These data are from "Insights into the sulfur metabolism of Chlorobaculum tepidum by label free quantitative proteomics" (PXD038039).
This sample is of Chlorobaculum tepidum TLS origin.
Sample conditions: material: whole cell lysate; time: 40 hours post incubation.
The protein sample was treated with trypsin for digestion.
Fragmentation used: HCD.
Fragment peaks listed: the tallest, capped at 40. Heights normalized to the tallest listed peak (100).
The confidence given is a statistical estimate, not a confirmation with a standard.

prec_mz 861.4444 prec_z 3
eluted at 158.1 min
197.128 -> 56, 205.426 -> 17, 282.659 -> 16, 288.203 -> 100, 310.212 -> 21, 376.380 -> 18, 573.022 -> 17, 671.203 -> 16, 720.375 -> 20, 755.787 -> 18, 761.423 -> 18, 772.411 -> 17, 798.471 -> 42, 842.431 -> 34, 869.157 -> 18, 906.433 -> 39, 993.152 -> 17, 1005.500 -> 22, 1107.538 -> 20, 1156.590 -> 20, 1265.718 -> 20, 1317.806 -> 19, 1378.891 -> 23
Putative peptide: SAIPVISAVGHETDLSVADM(+15.99)VADLR, 60%
Neutral mass: 2581.311 Da
Explained peaks: y2 288.203, y6 720.375, y8 906.433, y9 1005.500, y8-CH4SO 842.431, int. IPV 310.212